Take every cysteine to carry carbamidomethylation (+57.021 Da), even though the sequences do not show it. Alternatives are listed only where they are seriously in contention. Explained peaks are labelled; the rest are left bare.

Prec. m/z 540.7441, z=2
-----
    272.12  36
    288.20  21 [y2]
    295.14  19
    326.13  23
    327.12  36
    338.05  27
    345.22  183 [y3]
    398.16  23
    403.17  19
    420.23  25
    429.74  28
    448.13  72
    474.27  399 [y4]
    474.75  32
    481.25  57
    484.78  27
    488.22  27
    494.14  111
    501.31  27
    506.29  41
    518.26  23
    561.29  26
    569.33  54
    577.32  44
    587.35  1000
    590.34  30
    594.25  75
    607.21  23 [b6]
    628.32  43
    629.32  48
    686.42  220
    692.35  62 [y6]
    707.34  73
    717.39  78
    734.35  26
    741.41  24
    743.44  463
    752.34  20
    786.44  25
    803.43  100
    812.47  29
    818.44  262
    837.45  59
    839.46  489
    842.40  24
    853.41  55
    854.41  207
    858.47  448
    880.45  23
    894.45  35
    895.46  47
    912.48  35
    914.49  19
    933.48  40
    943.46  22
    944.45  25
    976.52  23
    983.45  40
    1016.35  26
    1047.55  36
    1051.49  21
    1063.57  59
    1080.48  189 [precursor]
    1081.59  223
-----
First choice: MAGEM(+15.99)AEGLR (0.85)
Modified residues: oxidation on M5 | Elemental formula: C42H73N13O16S2 | Theoretical neutral mass: 1079.4740 Da | Intensity explained: 14% | Bonds covered: 4 of 9 | Species: Homo sapiens | Observed mass: 1079.474 Da

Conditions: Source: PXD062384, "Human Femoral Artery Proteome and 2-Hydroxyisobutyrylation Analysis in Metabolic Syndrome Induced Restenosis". The analysed material came from Homo sapiens. The proteins underwent trypsin digestion. Instrument used: timsTOF Pro. These are deconvoluted peaks, so an ion of higher charge, the precursor included, can appear at its 1+ m/z.